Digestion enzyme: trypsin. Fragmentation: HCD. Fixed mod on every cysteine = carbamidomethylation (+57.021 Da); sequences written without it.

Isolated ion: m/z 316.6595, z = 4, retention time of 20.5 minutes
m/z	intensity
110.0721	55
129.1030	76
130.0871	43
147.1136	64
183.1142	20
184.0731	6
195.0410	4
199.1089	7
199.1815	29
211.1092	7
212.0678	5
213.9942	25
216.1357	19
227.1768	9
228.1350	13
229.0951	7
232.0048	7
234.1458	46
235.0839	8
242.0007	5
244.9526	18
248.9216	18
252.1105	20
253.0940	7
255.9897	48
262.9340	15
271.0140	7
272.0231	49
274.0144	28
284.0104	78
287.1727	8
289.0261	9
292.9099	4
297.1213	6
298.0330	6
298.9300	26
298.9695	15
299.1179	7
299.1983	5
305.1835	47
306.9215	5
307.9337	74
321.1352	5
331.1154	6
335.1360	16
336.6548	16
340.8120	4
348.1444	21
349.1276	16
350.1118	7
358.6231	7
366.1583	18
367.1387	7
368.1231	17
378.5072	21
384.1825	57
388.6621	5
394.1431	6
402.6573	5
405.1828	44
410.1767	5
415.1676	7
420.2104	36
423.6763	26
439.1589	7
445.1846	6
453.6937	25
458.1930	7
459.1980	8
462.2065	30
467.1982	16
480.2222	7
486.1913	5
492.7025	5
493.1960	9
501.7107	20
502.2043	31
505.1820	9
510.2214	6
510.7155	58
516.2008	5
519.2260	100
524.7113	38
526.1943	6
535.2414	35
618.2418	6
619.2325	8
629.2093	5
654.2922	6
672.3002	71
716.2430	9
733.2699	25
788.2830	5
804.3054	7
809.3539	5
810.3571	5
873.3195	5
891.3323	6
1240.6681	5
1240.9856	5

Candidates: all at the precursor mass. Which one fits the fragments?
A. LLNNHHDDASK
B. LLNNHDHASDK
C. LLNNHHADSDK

Option A, LLNNHHDDASK. Match counts for b and y ions: 14 for A, 10 for B and 10 for C.

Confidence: very strong, 99%
Peak assignments:
519.23,y9++
129.10,y1-H2O
672.30,y6
147.11,y1
510.72,y9-NH3++
384.18,y10+++
110.07,imm(H)
305.18,y3
234.15,y2
405.18,y7++
130.09,y1-NH3
420.21,y4
535.24,y5
462.21,y8++
199.18,a2
453.69,y8-NH3++
252.11,internal NH
216.14,y2-H2O
368.12,internal HDD
336.65,y6++
228.14,internal LN
505.18,internal HHDD
227.18,b2
287.17,y3-H2O
253.09,internal HD
480.22,b8++
229.10,internal NN
439.16,internal HDDA
654.29,y6-H2O
510.22,y9-H2O++
810.36,y7 13C
809.35,y7